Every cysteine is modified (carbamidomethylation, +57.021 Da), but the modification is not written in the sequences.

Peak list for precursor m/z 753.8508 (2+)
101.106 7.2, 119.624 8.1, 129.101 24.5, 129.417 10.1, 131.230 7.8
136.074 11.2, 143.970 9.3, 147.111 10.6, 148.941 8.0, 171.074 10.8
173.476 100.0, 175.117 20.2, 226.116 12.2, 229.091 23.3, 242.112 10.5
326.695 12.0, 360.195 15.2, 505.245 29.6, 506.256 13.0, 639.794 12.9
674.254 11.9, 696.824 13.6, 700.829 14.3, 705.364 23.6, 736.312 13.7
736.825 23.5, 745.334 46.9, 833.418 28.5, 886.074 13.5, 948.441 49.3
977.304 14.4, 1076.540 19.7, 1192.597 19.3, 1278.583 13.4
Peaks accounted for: y1+ (175.117), y4+ (505.245), y6+ (705.364), y7+ (833.418), y8+ (948.441), y9+ (1076.540), y11+ (1278.583), y11++ (639.794), y12++ (696.824), b2+ (229.091), b6+ (674.254), p-NH3++ (745.334), Imm-K (101.106)
Possible peptides: {"NNSDKDQSLGSWR": "high"}
Mods: none
Elemental formula: C61H95N21O24
Share of listed intensity explained: 45%
Bonds covered: 8 of 12
Neutral mass: 1505.687 Da

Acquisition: Origin (species): Labeo rohita. Recorded for this sample: material: intestine tissue; treatment: vehicle (PBS injection); time: 48 hours post infection. The peptides come from proteins digested with trypsin. Acquisition: HCD on Orbitrap Fusion.